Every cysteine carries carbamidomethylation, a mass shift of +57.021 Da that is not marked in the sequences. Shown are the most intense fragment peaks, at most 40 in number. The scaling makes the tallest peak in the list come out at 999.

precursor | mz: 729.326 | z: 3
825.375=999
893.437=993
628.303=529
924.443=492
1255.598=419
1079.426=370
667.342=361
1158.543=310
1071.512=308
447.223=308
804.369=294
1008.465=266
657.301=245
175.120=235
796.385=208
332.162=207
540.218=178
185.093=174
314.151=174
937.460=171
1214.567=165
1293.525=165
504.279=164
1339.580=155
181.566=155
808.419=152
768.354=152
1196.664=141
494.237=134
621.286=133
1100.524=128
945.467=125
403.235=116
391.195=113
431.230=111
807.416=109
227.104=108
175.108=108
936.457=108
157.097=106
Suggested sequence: K[Acetyl]GHEYFCDVDPEYITDR, 0.98
Theoretical neutral mass: 2184.9422 Da
Bonds covered: 11 of 16
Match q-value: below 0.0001
Taxon: Saccharomyces cerevisiae
Observed mass: 2184.956 Da
Residues the ladder does not order: K1-E4, C7-D8, T15-D16
Marked peaks:
  175.120 y1
  227.104 internal PE
  391.195 y3
  447.223 y7++
  494.237 b4
  504.279 y4
  540.218 b8++
  657.301 b5
  667.342 y5
  796.385 y6
  804.369 b6
  893.437 y7
  1008.465 y8
  1079.426 b8
  1293.525 b10

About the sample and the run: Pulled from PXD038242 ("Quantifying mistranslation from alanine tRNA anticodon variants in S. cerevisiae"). Taxon: Saccharomyces cerevisiae. The sample: material: cells; medium: medium lacking leucine and uracil. Proteolysis: trypsin. Recorded with HCD fragmentation (instrument: Orbitrap Eclipse).